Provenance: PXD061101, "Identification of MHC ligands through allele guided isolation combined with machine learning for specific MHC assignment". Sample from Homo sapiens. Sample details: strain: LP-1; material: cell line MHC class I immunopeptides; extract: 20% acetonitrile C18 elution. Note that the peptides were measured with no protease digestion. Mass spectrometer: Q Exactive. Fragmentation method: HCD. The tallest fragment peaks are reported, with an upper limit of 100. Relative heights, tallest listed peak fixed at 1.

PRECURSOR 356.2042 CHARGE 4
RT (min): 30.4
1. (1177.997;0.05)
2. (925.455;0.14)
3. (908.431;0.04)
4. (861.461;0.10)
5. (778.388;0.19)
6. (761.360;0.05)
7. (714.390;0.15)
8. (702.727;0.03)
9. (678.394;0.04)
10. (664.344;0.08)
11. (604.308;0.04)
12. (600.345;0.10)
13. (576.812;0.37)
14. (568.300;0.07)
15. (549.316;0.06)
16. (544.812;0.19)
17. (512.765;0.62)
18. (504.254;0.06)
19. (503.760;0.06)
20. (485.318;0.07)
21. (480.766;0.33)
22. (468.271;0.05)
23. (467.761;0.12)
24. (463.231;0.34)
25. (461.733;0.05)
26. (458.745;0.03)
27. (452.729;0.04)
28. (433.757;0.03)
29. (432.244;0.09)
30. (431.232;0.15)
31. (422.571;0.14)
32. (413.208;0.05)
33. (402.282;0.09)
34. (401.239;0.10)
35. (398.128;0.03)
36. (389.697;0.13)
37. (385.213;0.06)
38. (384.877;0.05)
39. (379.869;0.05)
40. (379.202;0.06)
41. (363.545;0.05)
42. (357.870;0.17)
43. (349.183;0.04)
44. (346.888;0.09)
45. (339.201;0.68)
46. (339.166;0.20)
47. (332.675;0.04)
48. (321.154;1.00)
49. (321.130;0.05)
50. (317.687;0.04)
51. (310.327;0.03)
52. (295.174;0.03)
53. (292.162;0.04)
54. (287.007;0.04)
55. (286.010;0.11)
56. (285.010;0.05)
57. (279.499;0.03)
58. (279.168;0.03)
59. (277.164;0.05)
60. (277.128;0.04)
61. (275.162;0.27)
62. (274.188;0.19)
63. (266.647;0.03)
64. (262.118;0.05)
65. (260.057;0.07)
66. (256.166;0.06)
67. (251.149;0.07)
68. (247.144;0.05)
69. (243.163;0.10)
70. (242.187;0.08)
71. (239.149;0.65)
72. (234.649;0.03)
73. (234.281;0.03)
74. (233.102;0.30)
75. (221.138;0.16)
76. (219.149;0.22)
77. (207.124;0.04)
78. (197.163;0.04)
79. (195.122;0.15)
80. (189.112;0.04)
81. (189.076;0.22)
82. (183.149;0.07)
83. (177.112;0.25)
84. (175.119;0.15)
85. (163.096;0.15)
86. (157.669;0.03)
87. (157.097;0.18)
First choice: GVIKVFNDM[Oxidation]KVR, probability 99%
Modified residues: oxidation on M9; Formula: C63H108N18O17S; Monoisotopic mass: 1420.7861 Da; Matched intensity: 43%; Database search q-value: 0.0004; Source protein: Cofilin-1 (CFL1, P23528); Organism: Homo sapiens; Observed mass: 1420.788 Da; Order not shown by the fragments: G1-V2
Peak identities: b2 (157.097), y1 (175.119), a3 (242.187), y4-CH4SO^2+ (243.163), y4-NH3^2+ (266.647), y2 (274.188), y4^2+ (275.162), y5^2+ (332.675), y9^3+ (384.877), y9^3+ M+1 (385.213), y6^2+ (389.697), y3 (402.282), y10^3+ (422.571), y7-CH4SO^2+ (431.232), y7^2+ (463.231), y8-CH4SO^2+ (480.766), y4-CH4SO (485.318), y8-H2O^2+ (503.760), y8-NH3^2+ (504.254), y8^2+ (512.765), y9-CH4SO^2+ (544.812), y4 (549.316), y9-NH3^2+ (568.300), y9^2+ (576.812), y5-CH4SO (600.345), y5 (664.344), y6-CH4SO (714.390), y6-NH3 (761.360), y6 (778.388), y7-CH4SO (861.461), y7-NH3 (908.431), y7 (925.455)